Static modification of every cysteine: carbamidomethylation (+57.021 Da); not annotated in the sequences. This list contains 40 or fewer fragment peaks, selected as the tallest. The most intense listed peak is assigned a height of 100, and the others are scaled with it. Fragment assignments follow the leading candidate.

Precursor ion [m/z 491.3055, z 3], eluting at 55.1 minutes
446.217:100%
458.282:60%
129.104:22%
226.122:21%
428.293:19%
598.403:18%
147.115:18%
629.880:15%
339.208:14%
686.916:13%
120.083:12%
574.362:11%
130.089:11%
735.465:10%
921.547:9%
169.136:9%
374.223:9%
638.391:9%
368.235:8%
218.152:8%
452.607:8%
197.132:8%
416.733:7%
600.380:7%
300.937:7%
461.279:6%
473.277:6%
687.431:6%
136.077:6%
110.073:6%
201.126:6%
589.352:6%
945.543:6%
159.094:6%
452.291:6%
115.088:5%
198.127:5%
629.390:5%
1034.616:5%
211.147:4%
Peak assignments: {"147.12": "y1", "218.15": "y2", "428.29": "y4", "598.40": "y6", "735.47": "y7", "368.24": "y7++", "921.55": "y8", "461.28": "y8++", "574.36": "y10++", "638.39": "y11++", "686.92": "y12++", "458.28": "y12+++", "197.13": "b2", "129.10": "y1-H2O", "130.09": "y1-NH3", "201.13": "y2-NH3", "629.88": "y11-NH3++", "169.14": "a2", "339.21": "internal-PQL", "452.29": "internal-PQLI", "110.07": "immonium H", "159.09": "immonium W"}
Putative peptide: VPQLIWHGLPLAK, probability 99%
Calculated monoisotopic mass: 1470.8711 Da
Share of listed intensity explained: 57%
Bonds covered: 9 of 12
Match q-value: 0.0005
Taxon: Brochothrix thermosphacta
Specificity: one end was not made by the enzyme

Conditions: Sample conditions: material: bacterial cells; medium: meat simulation medium; time: exponential growth phase. Protein digestion was performed with trypsin. Which instrument and fragmentation? Q Exactive HF-X and HCD.